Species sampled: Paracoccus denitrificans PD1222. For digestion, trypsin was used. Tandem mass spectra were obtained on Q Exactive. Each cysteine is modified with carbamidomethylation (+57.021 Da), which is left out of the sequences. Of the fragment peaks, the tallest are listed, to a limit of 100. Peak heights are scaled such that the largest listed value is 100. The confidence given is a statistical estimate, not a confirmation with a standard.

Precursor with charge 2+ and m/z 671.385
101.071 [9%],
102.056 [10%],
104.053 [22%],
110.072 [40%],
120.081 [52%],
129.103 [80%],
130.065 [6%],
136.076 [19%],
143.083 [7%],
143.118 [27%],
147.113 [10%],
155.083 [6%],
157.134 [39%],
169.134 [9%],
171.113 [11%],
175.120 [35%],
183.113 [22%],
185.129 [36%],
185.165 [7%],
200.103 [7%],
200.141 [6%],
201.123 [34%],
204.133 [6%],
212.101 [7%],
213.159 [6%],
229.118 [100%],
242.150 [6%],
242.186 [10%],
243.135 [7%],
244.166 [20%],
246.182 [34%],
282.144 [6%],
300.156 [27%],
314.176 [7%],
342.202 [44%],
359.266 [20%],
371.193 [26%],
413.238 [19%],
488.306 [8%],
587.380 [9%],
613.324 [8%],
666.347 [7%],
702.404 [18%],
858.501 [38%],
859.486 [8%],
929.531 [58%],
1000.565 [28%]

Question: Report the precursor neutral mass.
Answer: 1340.755 Da, where the mass equals 2 times (m/z − 1.00728).

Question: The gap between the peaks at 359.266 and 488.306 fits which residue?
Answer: The interval measures 129.040 and matches glutamate (E), residue mass 129.043.

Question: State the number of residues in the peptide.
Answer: The peptide is 13 residues long.

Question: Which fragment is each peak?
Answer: 102.056 imm(E); 143.083 int AA; 157.134 int LA-CO; 185.129 int LA; 200.103 int AAG; 201.123 a2; 229.118 b2; 242.186 int IK; 243.135 int EI; 246.182 y2; 300.156 int DLA; 342.202 b3; 359.266 y3; 371.193 int DLAA; 413.238 b4; 488.306 y4; 587.380 y5; 702.404 y6; 858.501 y8; 929.531 y9; 1000.565 y10

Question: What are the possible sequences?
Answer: LDLAAGVDVEIKV [very strong, 99%]